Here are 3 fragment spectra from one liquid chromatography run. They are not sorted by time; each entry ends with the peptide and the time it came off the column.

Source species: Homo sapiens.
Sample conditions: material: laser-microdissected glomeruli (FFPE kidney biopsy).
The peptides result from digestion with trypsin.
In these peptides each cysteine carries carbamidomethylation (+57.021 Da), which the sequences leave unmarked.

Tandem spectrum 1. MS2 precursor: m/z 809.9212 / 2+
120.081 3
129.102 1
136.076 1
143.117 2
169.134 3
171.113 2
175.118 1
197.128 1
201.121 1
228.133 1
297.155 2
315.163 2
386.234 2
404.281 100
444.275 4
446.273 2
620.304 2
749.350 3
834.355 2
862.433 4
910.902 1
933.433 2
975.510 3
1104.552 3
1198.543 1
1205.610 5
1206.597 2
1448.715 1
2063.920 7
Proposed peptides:
#1 VAGSVTELIQ[Deamidated]AAEAMK, 0.99
Ion assignments: 129.102 [y1-18] | 143.117 [a2] | 171.113 [b2] | 228.133 [b3] | 297.155 [b4-18] | 315.163 [b4] | 620.304 [y6] | 749.350 [y7] | 862.433 [y8] | 975.510 [y9] | 1104.552 [y10] | 1205.610 [y11] | 1448.715 [y14]
RT (min): 72.0

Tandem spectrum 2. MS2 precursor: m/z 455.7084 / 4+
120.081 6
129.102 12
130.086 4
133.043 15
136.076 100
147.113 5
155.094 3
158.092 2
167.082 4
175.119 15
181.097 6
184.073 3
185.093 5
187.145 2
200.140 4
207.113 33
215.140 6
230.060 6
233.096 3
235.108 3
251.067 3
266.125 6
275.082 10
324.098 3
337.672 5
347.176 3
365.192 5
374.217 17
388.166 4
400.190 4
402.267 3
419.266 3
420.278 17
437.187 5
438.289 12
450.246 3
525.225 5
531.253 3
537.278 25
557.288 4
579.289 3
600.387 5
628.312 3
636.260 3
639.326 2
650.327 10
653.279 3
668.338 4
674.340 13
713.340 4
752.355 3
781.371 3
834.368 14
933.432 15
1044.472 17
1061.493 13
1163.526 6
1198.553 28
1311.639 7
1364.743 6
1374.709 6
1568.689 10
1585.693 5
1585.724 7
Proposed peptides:
#1 AYCNIHQVCHYAQR, 0.99
Ion assignments: 133.043 [immonium C(cam)] | 136.076 [immonium Y] | 158.092 [y1-17] | 175.119 [y1] | 207.113 [a2] | 235.108 [b2] | 266.125 [HQ internal] | 275.082 [CN internal] | 337.672 [y5^2] | 365.192 [NIH internal] | 374.217 [y3] | 388.166 [CNI internal] | 400.190 [y9^3] | 525.225 [CNIH internal] | 531.253 [y8^2] | 537.278 [y4] | 674.340 [y5] | 713.340 [y11^2] | 834.368 [y6] | 933.432 [y7] | 1044.472 [y8-17] | 1061.493 [y8] | 1198.553 [y9] | 1311.639 [y10] | 1568.689 [y12-17] | 1585.724 [y12]
RT (min): 16.9

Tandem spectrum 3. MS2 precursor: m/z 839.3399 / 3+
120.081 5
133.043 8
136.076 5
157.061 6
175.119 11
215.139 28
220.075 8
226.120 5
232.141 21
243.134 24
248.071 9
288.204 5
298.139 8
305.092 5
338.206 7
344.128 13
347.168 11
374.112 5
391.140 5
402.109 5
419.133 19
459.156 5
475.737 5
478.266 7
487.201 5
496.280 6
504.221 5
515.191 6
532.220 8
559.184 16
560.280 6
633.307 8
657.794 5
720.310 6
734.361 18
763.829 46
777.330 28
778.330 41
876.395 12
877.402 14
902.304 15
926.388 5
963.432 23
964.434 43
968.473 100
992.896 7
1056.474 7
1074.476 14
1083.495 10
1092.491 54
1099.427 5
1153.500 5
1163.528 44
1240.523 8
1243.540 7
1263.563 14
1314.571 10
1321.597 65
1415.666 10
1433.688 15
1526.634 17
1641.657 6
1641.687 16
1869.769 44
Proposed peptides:
#1 CSGNIDPMDPDACDPHTGQCLR, 0.99
Ion assignments: 133.043 [a1] | 175.119 [y1] | 220.075 [a2] | 248.071 [b2] | 288.204 [y2] | 305.092 [b3] | 344.128 [DPM internal] | 391.140 [a4] | 402.109 [b4-17] | 419.133 [b4] | 459.156 [DPMD internal] | 475.737 [y8-18^2] | 504.221 [a5] | 515.191 [b5-17] | 532.220 [b5] | 559.184 [PDACD internal] | 633.307 [y5] | 657.794 [y11^2] | 734.361 [y6] | 763.829 [y13^2] | 926.388 [y16-18^2] | 968.473 [y8] | 992.896 [y17^2] | 1083.495 [y9] | 1243.540 [y10] | 1314.571 [y11] | 1526.634 [y13] | 1641.687 [y14] | 1869.769 [y16]
RT (min): 31.1